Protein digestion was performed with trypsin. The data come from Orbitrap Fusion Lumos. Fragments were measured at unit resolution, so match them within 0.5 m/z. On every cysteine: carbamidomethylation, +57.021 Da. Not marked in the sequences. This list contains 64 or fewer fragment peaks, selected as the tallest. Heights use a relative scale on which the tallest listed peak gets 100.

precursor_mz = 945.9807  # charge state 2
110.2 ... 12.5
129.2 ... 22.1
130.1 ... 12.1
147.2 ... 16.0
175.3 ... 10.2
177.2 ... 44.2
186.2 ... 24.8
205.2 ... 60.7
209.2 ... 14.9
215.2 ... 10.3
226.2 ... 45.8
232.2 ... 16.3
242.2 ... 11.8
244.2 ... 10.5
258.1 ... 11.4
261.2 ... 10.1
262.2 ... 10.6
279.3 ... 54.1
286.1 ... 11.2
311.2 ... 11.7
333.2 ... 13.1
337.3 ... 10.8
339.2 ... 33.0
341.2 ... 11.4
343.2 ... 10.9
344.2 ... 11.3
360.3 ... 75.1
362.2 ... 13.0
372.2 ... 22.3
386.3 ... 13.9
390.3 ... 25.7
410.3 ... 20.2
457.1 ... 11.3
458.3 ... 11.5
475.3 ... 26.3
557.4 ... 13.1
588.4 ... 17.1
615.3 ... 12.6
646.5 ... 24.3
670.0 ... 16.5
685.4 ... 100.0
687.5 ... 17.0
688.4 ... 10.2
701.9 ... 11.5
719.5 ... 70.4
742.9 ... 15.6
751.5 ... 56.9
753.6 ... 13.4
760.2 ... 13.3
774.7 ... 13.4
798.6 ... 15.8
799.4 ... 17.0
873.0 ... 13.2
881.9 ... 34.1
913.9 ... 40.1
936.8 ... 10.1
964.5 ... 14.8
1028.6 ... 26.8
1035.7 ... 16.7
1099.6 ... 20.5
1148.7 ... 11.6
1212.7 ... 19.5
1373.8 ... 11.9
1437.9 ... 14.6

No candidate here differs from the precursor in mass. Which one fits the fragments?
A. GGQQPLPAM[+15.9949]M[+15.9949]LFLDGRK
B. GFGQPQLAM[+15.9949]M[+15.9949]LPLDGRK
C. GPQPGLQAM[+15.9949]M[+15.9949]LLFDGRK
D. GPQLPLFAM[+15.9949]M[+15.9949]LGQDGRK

Best fit: B

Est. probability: 99%
Identified fragments: y_1-H2O at 129.2, y_1 at 147.2, a_2 at 177.2, b_2 at 205.2, b_3-H2O at 244.2, b_3 at 262.2, y_3 at 360.3, a_4 at 362.2, b_4-H2O at 372.2, b_4 at 390.3, y_4-NH3 at 458.3, y_4 at 475.3, y_5 at 588.4, b_6 at 615.3, y_6 at 685.4, y_13(2+) at 751.5, y_7 at 798.6, b_8 at 799.4, b_16(2+) at 873.0